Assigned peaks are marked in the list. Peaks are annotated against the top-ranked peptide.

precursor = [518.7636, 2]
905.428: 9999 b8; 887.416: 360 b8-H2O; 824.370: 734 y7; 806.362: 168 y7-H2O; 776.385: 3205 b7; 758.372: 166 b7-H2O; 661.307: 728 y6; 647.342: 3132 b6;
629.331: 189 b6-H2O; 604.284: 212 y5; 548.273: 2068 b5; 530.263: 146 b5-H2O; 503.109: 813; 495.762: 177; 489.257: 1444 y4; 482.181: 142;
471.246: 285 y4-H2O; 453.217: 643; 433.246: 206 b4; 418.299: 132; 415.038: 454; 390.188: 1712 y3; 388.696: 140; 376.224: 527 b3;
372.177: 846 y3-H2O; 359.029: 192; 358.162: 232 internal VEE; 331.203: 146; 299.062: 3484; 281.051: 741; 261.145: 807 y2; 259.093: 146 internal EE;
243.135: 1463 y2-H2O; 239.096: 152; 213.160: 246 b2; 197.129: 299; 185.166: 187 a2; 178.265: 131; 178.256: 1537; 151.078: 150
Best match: VLYGDVEEL
Confidence: high, 99%
Elemental formula: C47H73N9O17
Theoretical neutral mass: 1035.5124 Da
Mass error: +0.2 ppm
Intensity explained: 76%
Backbone bonds with an ion: 7 of 8
Protein match: Cytoskeleton-associated protein 4 (CKAP4, Q07065)
Organism: Homo sapiens
Observed mass: 1035.513 Da

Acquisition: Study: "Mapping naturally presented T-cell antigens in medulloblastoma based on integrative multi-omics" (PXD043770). Organism(s): Homo sapiens. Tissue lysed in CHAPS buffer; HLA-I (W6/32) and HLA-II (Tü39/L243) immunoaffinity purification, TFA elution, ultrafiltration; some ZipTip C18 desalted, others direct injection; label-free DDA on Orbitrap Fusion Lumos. Sample details: material: brain tumor tissue; clinical group: medulloblastoma; extract: HLA class I immunoprecipitation (W6/32). The samples were not digested with a protease. Measured on Orbitrap Fusion Lumos (CID).